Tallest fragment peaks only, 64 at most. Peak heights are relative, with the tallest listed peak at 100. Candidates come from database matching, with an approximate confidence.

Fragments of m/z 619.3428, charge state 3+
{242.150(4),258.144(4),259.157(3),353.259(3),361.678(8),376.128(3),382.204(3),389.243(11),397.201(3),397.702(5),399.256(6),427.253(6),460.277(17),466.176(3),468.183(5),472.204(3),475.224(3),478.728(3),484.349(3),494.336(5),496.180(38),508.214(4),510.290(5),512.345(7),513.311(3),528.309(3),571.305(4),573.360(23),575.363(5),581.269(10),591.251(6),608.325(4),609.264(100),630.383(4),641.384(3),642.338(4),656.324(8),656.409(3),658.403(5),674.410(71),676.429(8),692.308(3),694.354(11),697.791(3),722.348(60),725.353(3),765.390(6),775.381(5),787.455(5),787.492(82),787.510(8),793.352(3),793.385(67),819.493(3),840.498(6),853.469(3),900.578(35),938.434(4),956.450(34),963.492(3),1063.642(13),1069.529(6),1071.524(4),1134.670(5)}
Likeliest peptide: HGDGELLAYIITIALEK
Est. probability: 0.99
Close rivals: none found
Molecular formula: C85H138N20O26 | Theoretical neutral mass: 1855.0091 Da | Mass error: -1.4 ppm | Intensity explained: 80% | Source protein: MI domain-containing protein (XAT740_LOCUS14092, A0A814I521) | Cleavage: one end was not made by the enzyme
Assigned peaks: 609.264 b6 | 787.492 y7 | 674.410 y6 | 793.385 b8 | 722.348 b7 | 496.180 b5 | 900.578 y8 | 956.450 b9 | 573.360 y5 | 460.277 y4 | 1063.642 y9 | 389.243 y3 | 694.354 a7 | 581.269 a6 | 361.678 b7^2+ | 591.251 b6-H2O | 765.390 a8 | 427.253 int(ELLA) | 1069.529 b10 | 1134.670 y10 | 775.381 b8-H2O | 468.183 a5 | 258.144 y2-H2O | 938.434 b9-H2O | 642.338 b12^2+ | 478.728 b9^2+

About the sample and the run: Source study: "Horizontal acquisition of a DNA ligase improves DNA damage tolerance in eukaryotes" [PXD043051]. The sample was taken from Adineta vaga. Protease for the digest: trypsin. The instrument in this experiment was timsTOF Pro.